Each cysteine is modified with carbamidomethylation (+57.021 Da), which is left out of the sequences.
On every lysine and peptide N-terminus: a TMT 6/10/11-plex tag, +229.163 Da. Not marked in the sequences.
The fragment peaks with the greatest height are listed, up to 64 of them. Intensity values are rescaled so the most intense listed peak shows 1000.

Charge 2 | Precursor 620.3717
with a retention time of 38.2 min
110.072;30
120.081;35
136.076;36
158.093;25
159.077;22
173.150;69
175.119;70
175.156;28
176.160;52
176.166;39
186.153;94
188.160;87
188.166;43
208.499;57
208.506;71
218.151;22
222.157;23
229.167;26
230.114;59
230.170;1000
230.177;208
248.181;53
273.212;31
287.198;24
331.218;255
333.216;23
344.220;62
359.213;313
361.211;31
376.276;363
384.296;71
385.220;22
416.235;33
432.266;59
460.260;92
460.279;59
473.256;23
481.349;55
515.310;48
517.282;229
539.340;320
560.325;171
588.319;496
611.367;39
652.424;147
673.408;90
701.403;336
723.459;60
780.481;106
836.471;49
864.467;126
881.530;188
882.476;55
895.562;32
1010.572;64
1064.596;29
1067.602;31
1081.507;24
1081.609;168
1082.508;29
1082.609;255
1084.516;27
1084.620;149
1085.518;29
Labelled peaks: 376.276 [y1], 539.340 [y2], 652.424 [y3], 723.459 [y4], 780.481 [y5], 881.530 [y6], 359.213 [b1], 460.260 [b2], 517.282 [b3], 588.319 [b4], 701.403 [b5], 864.467 [b6], 331.218 [a1], 432.266 [a2], 560.325 [a4], 673.408 [a5], 836.471 [a6], 611.367 [precursor-18^2+], 159.077 [int. TG], 230.114 [int. TGA], 136.076 [immonium Y], 230.170 [cleaved tag]
Sequences that fit:
- ETGALYK | 0.99
Calculated mass: 1238.7276 Da | Precursor error: +1.0 ppm | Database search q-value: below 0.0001 | Source protein: UDP-glucose:glycoprotein glucosyltransferase 1 (UGGT1, Q9NYU2) | Order taken from the database: none

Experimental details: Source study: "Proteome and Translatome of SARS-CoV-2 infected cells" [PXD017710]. organism=Homo sapiens. Experimental condition: run type: fraction series; material: cells; fraction: 4. The proteins were cleaved with trypsin. Acquired on Q Exactive HF with HCD.